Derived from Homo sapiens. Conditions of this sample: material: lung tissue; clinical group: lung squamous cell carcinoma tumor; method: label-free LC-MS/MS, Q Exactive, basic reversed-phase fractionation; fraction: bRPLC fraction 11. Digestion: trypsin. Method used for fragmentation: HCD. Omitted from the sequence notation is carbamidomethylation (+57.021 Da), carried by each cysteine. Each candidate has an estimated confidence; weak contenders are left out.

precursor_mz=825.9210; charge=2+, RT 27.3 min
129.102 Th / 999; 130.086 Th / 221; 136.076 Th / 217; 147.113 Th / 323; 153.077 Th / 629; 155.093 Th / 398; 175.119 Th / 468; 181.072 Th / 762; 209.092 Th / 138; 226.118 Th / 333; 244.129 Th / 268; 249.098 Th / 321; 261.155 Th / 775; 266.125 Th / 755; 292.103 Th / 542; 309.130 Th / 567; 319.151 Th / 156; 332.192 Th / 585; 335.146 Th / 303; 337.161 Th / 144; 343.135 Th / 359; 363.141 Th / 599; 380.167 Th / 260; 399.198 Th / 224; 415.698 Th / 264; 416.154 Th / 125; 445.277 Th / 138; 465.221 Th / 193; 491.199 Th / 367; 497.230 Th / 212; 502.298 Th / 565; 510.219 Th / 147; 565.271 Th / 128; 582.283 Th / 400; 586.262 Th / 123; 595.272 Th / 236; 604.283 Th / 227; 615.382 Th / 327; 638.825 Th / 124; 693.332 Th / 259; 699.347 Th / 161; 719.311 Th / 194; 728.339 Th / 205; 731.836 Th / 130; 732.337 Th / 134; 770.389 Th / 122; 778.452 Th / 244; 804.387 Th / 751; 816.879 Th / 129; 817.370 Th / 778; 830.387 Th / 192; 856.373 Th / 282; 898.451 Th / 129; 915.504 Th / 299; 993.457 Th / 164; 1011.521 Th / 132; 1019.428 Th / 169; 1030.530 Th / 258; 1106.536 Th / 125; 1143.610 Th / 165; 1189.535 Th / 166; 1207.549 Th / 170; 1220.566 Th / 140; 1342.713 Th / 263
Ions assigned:
ion	m/z
y1	147.113
y2	261.155
y3	332.192
y4	445.277
y5	502.298
y6	615.382
y7	778.452
y8	915.504
y9	1030.530
y10	1143.610
y12	1342.713
b1	181.072
b2	309.130
b3	380.167
y1-H2O	129.102
y1-NH3	130.086
y2-NH3	244.129
b2-NH3	292.103
b3-NH3	363.141
b4-NH3	491.199
b5-NH3	604.283
b6-NH3	719.311
b7-NH3	856.373
b8-NH3	1019.428
b8-NH3 2+	510.219
b10-NH3	1189.535
b10-NH3 2+	595.272
a1	153.077
internal DHY	416.154
immonium Y	136.076
Possible sequences:
1) [Carbamyl]-HQAQIDHYLGLANK	0.99
PTMs: carbamylation on the N-terminus | Elemental formula: C72H111N23O22 | Protein's organism: Homo sapiens | Observed mass: 1649.827 Da | Order not shown by the fragments: none